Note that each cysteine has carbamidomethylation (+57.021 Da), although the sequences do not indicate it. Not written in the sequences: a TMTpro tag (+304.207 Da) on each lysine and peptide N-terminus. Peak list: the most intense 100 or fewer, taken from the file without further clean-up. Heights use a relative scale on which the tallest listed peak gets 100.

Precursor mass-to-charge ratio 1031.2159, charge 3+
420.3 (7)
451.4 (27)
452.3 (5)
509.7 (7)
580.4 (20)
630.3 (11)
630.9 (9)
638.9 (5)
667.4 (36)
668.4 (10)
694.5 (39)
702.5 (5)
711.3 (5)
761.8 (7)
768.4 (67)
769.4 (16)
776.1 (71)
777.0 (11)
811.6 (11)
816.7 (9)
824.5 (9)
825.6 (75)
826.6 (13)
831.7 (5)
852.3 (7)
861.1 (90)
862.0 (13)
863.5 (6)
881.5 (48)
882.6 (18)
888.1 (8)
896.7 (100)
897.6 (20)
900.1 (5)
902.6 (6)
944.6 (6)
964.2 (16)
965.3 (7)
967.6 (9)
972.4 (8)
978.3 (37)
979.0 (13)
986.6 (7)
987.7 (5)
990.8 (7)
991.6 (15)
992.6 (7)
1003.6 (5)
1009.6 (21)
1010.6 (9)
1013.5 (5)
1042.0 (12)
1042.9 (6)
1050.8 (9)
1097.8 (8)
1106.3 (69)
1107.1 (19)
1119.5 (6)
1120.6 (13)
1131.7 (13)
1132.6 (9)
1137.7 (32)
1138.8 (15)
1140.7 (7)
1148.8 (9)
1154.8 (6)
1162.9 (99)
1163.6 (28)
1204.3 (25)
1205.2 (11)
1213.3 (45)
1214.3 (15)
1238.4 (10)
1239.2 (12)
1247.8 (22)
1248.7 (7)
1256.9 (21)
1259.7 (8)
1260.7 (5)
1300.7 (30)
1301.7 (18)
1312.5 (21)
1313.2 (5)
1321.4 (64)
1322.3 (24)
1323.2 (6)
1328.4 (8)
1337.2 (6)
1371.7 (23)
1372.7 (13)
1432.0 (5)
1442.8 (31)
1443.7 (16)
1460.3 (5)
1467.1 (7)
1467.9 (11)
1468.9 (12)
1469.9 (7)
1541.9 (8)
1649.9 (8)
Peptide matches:
1. DQYLGHLQQYVAAYQQLTSEK (0.99)
Formula: C127[13C]14H217N31[15N]4O42; Calculated monoisotopic mass: 3090.6271 Da; Precursor error: -0.4 ppm; Bond coverage: 17 of 20; From protein: Golgin subfamily A member 2 (GOLGA2, Q08379); Organism: Homo sapiens; Precursor neutral mass: 3090.626 Da
Annotation: 451.4: y1, 580.4: y2, 667.4: y3, 768.4: y4, 1009.6: y6, 1137.7: y7, 1300.7: y8, 1371.7: y9, 1442.8: y10, 1541.9: y11, 1337.2: y20^2+, 420.3: b1, 711.3: b3, 824.5: b4, 509.7: b6^2+, 1131.7: b7, 1259.7: b8, 630.3: b8^2+, 694.5: b9^2+, 776.1: b10^2+, 1649.9: b11, 825.6: b11^2+, 861.1: b12^2+, 896.7: b13^2+, 978.3: b14^2+, 1042.0: b15^2+, 1162.9: b17^2+, 1213.3: b18^2+, 1256.9: b19^2+, 1321.4: b20^2+, 991.6: y6-18, 1120.6: y7-17, 816.7: b11-18^2+, 1204.3: b18-18^2+, 1247.8: b19-18^2+, 881.5: y5 or b5, 1106.3: y16^2+ or b16^2+, 452.3: y1 iso1, 668.4: y3 iso1, 769.4: y4 iso1, 1010.6: y6 iso1, 1132.6: b7 iso1, 1138.8: y7 iso1, 1260.7: b8 iso1, 1301.7: y8 iso1, 1372.7: y9 iso1, 1443.7: y10 iso1

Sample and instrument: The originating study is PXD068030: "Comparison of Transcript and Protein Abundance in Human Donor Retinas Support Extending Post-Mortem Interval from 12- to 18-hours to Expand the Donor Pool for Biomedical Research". The sample was sourced from Homo sapiens. The proteins underwent trypsin digestion. The fragmentation method was CID, and the measurements were made on Orbitrap Eclipse. Fragment m/z values are accurate only to about 0.5.